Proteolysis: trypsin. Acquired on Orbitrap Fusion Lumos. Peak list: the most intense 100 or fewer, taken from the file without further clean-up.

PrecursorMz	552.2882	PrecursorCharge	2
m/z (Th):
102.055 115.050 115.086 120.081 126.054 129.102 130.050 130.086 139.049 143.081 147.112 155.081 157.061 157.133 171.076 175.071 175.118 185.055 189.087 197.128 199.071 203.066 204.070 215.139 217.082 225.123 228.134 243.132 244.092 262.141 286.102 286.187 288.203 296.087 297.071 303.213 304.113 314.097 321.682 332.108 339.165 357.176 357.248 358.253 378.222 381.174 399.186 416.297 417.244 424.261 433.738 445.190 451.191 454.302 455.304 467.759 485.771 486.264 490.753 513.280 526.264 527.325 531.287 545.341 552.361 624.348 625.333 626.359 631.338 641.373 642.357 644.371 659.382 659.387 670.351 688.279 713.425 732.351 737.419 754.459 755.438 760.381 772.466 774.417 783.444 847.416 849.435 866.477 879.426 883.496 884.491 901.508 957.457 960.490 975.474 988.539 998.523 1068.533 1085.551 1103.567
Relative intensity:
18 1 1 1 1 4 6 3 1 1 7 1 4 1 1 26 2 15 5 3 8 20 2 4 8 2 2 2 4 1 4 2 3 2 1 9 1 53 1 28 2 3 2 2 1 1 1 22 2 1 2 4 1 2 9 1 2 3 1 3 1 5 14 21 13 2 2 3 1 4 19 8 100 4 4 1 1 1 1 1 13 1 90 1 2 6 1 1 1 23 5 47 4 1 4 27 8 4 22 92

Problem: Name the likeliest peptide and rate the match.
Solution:
1) DSELNELRK (confident)

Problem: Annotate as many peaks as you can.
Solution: 659.382 -> y5, 1103.567 -> precursor, 772.466 -> y6, 314.097 -> b3-H2O, 901.508 -> y7, 332.108 -> b3, 988.539 -> y8, 175.071 -> a2, 883.496 -> y7-H2O, 416.297 -> y3, 545.341 -> y4, 203.066 -> b2, 642.357 -> y5-NH3, 102.055 -> imm. E, 185.055 -> b2-H2O, 755.438 -> y6-NH3, 303.213 -> y2, 199.071 -> internal SE-H2O, 217.082 -> internal SE, 147.112 -> y1, 527.325 -> y4-H2O, 189.087 -> internal SE-CO, 957.457 -> b8, 215.139 -> internal EL-CO, 129.102 -> y1-H2O, 445.190 -> b4, 244.092 -> internal NE, 641.373 -> y5-H2O, 513.280 -> internal NELR, 130.086 -> y1-NH3, 357.176 -> internal ELN, 486.264 -> y8-NH3²⁺, 339.165 -> internal ELN-H2O, 243.132 -> internal EL, 225.123 -> internal EL-H2O, 228.134 -> internal LN, 286.187 -> y2-NH3, 204.070 -> b2 M+1, 485.771 -> y8-H2O²⁺, 754.459 -> y6-H2O, 321.682 -> y5-NH3²⁺, 378.222 -> y6-NH3²⁺, 688.279 -> b6, 304.113 -> a3

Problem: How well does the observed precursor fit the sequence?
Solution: The deviation from the calculated m/z of 552.2882 is 0.0 ppm.

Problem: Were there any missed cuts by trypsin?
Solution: 1: after R8.

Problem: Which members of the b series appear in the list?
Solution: b2, b3, b4, b6 and b8.